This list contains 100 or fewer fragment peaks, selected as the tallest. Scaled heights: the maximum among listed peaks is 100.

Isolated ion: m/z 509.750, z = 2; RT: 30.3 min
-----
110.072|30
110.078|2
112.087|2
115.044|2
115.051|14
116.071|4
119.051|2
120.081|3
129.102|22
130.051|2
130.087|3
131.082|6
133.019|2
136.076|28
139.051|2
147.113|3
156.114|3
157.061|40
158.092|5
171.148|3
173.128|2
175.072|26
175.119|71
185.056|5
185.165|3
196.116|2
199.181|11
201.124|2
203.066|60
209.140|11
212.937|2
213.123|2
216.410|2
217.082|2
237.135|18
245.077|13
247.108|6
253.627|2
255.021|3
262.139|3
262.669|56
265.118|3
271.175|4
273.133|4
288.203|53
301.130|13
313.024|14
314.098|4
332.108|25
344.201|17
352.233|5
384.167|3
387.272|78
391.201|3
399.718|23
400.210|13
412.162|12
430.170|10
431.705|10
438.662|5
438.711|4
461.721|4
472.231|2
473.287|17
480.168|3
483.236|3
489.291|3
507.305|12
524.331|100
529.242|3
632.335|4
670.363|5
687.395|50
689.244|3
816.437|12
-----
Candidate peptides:
- SDEYHVIR: 99%
PTMs: none | Theoretical neutral mass: 1017.4880 Da | Matched intensity: 76% | From protein: Glutaryl-CoA dehydrogenase, mitochondrial (GCDH, Q92947) | Species: Homo sapiens | Observed mass: 1017.485 Da
Matched peaks: 110.072 = H immonium, 112.087 = R-NH3 immonium, 136.076 = Y immonium, 158.092 = y1-NH3, 175.072 = a2, 175.119 = y1, 185.056 = b2-H2O, 203.066 = b2, 209.140 = internal HV-CO, 217.082 = internal DE-CO, 237.135 = internal HV, 245.077 = internal DE, 262.669 = y4^2, 271.175 = y2-NH3, 273.133 = internal YH-CO, 288.203 = y2, 301.130 = internal YH, 314.098 = b3-H2O, 332.108 = b3, 344.201 = y5^2, 387.272 = y3, 399.718 = y6-H2O^2, 400.210 = y6-NH3^2, 412.162 = internal EYH-H2O, 430.170 = internal EYH, 507.305 = y4-NH3, 524.331 = y4, 529.242 = internal EYHV, 670.363 = y5-NH3, 687.395 = y5, 816.437 = y6

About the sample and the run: Species of origin: Homo sapiens. Note that fragmentation was by HCD.